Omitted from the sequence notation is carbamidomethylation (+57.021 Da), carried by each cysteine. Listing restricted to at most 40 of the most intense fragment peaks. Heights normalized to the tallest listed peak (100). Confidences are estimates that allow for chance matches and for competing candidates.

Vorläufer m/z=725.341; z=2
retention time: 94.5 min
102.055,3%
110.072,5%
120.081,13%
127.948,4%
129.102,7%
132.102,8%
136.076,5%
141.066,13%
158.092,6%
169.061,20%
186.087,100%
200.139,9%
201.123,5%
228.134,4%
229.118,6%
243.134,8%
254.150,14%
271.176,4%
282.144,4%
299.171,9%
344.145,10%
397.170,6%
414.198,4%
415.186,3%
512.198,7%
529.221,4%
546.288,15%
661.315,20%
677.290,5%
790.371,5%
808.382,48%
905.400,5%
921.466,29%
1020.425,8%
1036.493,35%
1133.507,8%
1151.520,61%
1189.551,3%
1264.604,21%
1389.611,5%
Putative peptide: ANIDDLFDREEL
Estimated confidence: probable
Alternatives: none in contention
PTMs: none; Monoisotopic mass: 1448.6783 Da; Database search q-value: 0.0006; Protein match: Glycogenin-1 (GYG1, P46976); Position in protein: 109-120; Order taken from the database: A1-N2, R9-E10
What each peak is: imm(E) = 102.055 | imm(F) = 120.081 | y1 = 132.102 | a2 = 158.092 | b2-NH3 = 169.061 | b2 = 186.087 | internal NI-CO = 200.139 | internal ID-CO = 201.123 | internal NI = 228.134 | internal ID = 229.118 | y2-H2O = 243.134 | a3 = 271.176 | b3-NH3 = 282.144 | b3 = 299.171 | internal IDD = 344.145 | b4-NH3 = 397.170 | b4 = 414.198 | b5-NH3 = 512.198 | b5 = 529.221 | y4 = 546.288 | y5 = 661.315 | y6-H2O = 790.371 | y6 = 808.382 | y7 = 921.466 | y8 = 1036.493 | y9-H2O = 1133.507 | y9 = 1151.520 | b10 = 1189.551 | y10 = 1264.604

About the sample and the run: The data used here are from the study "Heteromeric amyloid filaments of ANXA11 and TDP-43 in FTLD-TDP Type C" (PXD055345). The sample material stems from Homo sapiens. Recorded for this sample: material: prefrontal cortex, sarkosyl-insoluble filament extract; clinical group: FTLD-TDP type C; extract: sarkosyl-insoluble, chymotrypsin digest; fraction: 1. Digested with chymotrypsin. Instrument = Q Exactive Plus; fragmentation = HCD.